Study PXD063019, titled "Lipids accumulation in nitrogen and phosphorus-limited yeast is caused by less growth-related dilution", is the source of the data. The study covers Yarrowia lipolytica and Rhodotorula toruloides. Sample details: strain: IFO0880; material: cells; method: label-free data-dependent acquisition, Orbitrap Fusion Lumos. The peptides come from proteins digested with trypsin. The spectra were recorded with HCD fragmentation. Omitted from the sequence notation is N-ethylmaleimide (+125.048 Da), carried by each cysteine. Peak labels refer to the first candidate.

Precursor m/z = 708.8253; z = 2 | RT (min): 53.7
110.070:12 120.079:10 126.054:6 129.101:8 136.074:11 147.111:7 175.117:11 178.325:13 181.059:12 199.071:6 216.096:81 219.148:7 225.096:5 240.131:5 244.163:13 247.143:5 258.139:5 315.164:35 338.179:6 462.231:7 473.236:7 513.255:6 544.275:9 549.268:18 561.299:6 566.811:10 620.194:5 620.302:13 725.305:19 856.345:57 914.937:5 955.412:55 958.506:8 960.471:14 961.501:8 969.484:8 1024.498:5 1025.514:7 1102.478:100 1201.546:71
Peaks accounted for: imm. F (120.079), imm. Y (136.074), y1 (175.117), b2-NH3 (199.071), b2 (216.096), internal VF-CO (219.148), internal VF (247.143), b3 (315.164), y2 (338.179), b4 (462.231), b5-NH3 (544.275), b5 (561.299), y5 (725.305), y6 (856.345), y7 (955.412), y8 (1102.478), y9 (1201.546)
Interpretation: SQVFVMEEEYR
Reliability: confident
Also possible: -
Modified residues: none
Formula: C62H93N15O21S
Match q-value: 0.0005
Measured neutral mass: 1415.636 Da
Stretches of unproven order: S1-Q2